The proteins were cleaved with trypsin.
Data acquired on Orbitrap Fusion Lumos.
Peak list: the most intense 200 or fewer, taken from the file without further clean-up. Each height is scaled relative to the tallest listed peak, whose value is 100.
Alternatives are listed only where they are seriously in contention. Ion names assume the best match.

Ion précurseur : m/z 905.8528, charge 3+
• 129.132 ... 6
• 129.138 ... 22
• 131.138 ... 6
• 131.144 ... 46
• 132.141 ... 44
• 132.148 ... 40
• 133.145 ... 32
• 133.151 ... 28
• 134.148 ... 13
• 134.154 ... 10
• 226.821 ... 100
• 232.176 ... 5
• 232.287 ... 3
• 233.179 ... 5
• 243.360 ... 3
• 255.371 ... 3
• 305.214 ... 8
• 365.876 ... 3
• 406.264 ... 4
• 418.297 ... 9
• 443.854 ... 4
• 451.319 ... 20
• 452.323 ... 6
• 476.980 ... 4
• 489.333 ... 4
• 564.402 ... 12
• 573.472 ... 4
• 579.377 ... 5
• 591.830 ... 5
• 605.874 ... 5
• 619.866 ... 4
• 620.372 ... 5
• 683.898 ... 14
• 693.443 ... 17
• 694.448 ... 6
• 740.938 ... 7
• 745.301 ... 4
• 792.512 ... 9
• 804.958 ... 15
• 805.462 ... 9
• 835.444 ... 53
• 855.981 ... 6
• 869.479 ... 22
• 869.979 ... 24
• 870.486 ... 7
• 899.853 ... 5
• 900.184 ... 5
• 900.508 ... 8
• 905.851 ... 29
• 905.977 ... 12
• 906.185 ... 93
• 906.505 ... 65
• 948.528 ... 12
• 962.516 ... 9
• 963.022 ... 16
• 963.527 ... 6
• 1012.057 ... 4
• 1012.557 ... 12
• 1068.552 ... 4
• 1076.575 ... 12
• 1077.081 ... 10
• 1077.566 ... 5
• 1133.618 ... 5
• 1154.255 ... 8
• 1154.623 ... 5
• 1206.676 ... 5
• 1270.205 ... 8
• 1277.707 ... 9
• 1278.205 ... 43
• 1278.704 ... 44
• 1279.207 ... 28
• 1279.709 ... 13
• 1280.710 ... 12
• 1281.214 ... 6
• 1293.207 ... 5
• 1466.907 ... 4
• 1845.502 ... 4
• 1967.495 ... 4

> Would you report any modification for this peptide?
Yes. What should be reported: a TMTpro tag on the N-terminus and a TMTpro tag on K17.

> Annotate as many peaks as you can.
  451.32 y_1 +K(tmtpro)
  564.40 y_2 +L
  693.44 y_3 +E
  792.51 y_4 +V
  418.30 b_1 +(tmtpro)-L
  489.33 b_2 +A
  619.87 b_8^2+
  683.90 b_9^2+ +Q
  804.96 b_11^2+ +LE
  869.48 b_12^2+ +E
  962.52 b_13^2+ +W
  1012.06 b_14^2+ +V
  1076.58 b_15^2+ +E
  899.85 precursor-H2O^3+
  905.85 precursor^3+
  305.21 cleaved tag
  129.13 reporter ion
  129.14 reporter ion
  131.14 reporter ion
  131.14 reporter ion
  132.14 reporter ion
  132.15 reporter ion
  133.15 reporter ion
  133.15 reporter ion
  134.15 reporter ion
  134.15 reporter ion
  452.32 y_1 isotope
  620.37 b_8^2+ isotope
  694.45 y_3 isotope
  805.46 b_11^2+ isotope
  869.98 b_12^2+ isotope
  870.49 b_12^2+ 2nd isotope
  900.18 precursor-H2O^3+ isotope
  963.02 b_13^2+ isotope
  963.53 b_13^2+ 2nd isotope
  1077.08 b_15^2+ isotope

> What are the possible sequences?
(tmtpro)-LAVRPYPHQLEEWVELK(tmtpro)
Reliability: 0.99

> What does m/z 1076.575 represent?
The signal at m/z 1076.575 is annotated b_15^2+: the first 15 residues (LAVRPYPHQLEEWVE), charge 2+.

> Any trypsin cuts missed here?
Zero.

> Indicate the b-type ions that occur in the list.
b1, b2, b8, b9, b11, b12, b13, b14 and b15.